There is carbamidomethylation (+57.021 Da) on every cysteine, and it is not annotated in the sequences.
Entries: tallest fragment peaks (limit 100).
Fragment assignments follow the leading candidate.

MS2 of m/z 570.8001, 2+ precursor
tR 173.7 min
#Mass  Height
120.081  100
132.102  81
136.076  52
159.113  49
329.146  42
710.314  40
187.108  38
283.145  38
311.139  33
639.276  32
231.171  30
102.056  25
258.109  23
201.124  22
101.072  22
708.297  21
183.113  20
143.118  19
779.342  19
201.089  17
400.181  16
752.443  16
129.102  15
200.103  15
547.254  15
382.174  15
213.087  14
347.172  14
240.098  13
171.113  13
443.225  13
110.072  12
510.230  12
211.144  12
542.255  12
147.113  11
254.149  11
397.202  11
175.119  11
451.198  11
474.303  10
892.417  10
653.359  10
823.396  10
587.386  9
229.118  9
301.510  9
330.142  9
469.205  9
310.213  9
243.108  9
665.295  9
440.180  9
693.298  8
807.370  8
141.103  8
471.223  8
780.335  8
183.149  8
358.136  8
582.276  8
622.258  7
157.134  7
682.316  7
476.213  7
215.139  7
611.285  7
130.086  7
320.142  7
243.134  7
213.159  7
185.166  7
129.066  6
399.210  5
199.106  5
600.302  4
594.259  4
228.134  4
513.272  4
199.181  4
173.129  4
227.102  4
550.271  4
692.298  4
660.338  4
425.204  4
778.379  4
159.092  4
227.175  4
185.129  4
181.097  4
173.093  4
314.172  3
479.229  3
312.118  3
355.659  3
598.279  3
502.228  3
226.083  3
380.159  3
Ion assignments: {"y1": 132.102, "y2": 231.171, "b2": 311.139, "b3": 382.174, "b4": 510.230, "b5": 639.276, "b6": 710.314, "b7": 823.396, "y2-H2O": 213.159, "b5-NH3": 622.258, "b6-H2O": 692.298, "b6-NH3": 693.298, "b8-H2O": 892.417, "a2": 283.145, "a5": 611.285, "a6": 682.316, "internal EAI": 314.172, "internal AQE": 329.146, "internal FAQ": 347.172, "internal AQEA": 400.181, "internal FAQE": 476.213, "immonium Q": 101.072, "immonium E": 102.056, "immonium F": 120.081, "immonium Y": 136.076}
Interpretation: YFAQEAISVL
How sure: near certain, 99%
Modified residues: none
Calculated mass: 1139.5863 Da
Precursor error: -0.6 ppm
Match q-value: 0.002
Measured neutral mass: 1139.586 Da
Termini: one end was not made by the enzyme
Residues whose order the peaks leave open: Y1-F2

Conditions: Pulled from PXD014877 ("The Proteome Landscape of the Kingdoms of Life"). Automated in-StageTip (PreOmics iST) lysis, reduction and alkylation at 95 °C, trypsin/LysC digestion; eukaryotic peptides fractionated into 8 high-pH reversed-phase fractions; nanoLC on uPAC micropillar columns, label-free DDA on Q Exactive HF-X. Proteolysis: trypsin. The fragments were produced by HCD.